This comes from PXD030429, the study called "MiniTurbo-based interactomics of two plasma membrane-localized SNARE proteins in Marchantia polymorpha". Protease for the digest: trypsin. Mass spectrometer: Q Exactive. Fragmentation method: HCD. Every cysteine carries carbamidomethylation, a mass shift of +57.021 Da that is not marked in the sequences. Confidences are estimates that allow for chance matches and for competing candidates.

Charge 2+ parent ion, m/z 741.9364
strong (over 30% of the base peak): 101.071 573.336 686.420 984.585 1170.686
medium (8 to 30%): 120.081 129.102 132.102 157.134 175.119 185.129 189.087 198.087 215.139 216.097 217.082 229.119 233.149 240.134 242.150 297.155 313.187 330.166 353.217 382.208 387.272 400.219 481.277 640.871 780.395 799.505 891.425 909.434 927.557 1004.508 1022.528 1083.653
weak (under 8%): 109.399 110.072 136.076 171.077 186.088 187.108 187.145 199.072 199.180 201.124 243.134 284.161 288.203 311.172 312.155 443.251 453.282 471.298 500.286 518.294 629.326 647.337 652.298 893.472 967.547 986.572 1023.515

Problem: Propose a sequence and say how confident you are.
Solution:
1. ALQSVGQIIGEVLR: 99%

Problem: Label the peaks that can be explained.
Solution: {"175.119": "y(1)", "288.203": "y(2)", "387.272": "y(3)", "573.336": "y(5)", "686.420": "y(6)", "799.505": "y(7)", "927.557": "y(8)", "984.585": "y(9)", "1083.653": "y(10)", "1170.686": "y(11)", "185.129": "b(2)", "313.187": "b(3)", "400.219": "b(4)", "640.871": "y(12)-H2O++", "382.208": "b(4)-H2O", "481.277": "b(5)-H2O", "157.134": "a(2)", "186.088": "int. GQ", "187.108": "int. SV", "198.087": "int. QS-H2O", "201.124": "int. EV-CO", "216.097": "int. QS", "229.119": "int. EV", "242.150": "int. LQ", "101.071": "imm(Q)"}

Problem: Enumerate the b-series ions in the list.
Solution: b2, b3 and b4.